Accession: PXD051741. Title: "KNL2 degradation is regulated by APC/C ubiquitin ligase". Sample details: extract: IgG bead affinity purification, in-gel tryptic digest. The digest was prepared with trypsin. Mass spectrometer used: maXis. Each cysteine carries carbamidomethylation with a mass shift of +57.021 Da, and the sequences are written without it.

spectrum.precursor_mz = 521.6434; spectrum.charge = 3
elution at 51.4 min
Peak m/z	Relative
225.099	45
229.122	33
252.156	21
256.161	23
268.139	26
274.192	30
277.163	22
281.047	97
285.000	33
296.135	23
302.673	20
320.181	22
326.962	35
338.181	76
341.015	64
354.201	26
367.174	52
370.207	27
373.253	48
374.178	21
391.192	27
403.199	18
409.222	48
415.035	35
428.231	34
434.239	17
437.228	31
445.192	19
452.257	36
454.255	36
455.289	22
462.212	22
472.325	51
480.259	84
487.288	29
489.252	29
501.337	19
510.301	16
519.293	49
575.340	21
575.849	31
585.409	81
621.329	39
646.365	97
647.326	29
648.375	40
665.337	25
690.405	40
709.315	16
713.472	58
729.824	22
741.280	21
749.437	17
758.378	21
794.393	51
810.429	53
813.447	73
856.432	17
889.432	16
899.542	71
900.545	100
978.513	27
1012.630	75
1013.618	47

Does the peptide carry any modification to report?
No reportable modification.

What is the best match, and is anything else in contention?
* AIAASHLWQLVVVR | 0.99

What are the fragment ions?
b7-H2O	646.365
y5	585.409
SHL internal	338.181
y8	1012.630
y7	899.542
y6	713.472
AASH internal	367.174
y4	472.325
y3	373.253
ASHL internal	409.222
LWQ internal	428.231
HLW internal	437.228
y2	274.192
b9	978.513
ASH internal	296.135
b3	256.161
y4-NH3	455.289
y9++	575.340